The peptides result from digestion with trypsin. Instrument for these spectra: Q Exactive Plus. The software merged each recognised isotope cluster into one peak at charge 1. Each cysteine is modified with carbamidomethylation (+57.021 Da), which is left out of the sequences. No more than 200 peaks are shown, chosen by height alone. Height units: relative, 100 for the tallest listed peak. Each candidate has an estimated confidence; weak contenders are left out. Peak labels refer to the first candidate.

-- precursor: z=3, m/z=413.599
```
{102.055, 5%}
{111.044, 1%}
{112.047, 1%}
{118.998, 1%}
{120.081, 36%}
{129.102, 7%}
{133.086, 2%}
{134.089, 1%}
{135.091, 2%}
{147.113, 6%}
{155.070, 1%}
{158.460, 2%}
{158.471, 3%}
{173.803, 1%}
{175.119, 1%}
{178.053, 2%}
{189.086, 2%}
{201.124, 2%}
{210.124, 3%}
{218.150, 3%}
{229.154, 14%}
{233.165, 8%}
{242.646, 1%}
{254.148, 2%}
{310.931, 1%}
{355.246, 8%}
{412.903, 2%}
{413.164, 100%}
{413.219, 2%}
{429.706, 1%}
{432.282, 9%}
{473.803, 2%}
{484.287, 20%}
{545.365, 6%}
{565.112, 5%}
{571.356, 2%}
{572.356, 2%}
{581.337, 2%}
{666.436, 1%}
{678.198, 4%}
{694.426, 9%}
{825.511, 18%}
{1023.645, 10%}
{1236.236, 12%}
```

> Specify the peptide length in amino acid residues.
A total of 11 residues.

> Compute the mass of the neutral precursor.
The expression (m/z − 1.00728) × 3 evaluates to 1237.775 Da.

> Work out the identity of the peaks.
147.113 y1
218.150 y2
432.282 y4
545.365 y5
355.246 b3
484.287 b4
242.646 b4^2+
581.337 b5
694.426 b6
129.102 y1-H2O
201.124 y2-NH3
120.081 b2-NH3^2+
102.055 Imm-E

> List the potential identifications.
RVVEPLITLAK
Probability: 99%
Also possible: nothing close

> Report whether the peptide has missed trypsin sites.
Yes, 1: after R1.

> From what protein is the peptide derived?
Large ribosomal subunit protein bL17 (rplQ, P0AG46), residues 46 to 56.

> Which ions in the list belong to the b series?
b3, b4, b5 and b6.